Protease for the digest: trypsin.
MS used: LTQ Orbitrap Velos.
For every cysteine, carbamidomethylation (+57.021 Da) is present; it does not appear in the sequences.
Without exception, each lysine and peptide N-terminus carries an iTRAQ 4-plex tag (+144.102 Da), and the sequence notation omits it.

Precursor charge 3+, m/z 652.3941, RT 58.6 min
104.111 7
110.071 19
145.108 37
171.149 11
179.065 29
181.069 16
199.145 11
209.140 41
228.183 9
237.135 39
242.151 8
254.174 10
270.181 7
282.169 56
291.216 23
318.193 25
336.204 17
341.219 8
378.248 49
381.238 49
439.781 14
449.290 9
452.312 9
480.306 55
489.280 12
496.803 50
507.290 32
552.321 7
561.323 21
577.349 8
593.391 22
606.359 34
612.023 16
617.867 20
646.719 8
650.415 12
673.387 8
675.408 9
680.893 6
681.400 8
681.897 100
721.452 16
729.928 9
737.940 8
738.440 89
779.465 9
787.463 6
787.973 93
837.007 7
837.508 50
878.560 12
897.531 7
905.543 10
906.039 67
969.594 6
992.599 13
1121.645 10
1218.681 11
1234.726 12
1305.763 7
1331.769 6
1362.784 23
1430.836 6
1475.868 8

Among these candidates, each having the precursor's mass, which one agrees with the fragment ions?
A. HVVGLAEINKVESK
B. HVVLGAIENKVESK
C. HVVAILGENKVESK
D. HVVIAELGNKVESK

HVVLGAIENKVESK, option B. Matched b and y ions by option: 21 for A, 26 for B, 18 for C and 19 for D.

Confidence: very strong, 99%
Fragment assignments: 110.071 = immonium H; 145.108 = tag ion; 171.149 = internal VV-CO; 199.145 = internal VV; 242.151 = internal LGA; 254.174 = a1; 270.181 = internal VLG; 282.169 = b1; 291.216 = y1; 341.219 = internal VLGA; 378.248 = y2; 381.238 = b2; 439.781 = y5++; 452.312 = a3; 480.306 = b3; 489.280 = y3-H2O; 496.803 = y6++; 507.290 = y3; 552.321 = y7-H2O++; 561.323 = y7++; 593.391 = b4; 606.359 = y4; 617.867 = y8++; 646.719 = parent-NH3+++; 650.415 = b5; 673.387 = y10-NH3++; 675.408 = b10++; 681.897 = y10++; 721.452 = b6; 729.928 = y11-NH3++; 738.440 = y11++; 779.465 = y12-NH3++; 787.973 = y12++; 837.508 = y13++; 878.560 = y5; 992.599 = y6; 1121.645 = y7; 1234.726 = y8; 1305.763 = y9; 1362.784 = y10; 1475.868 = y11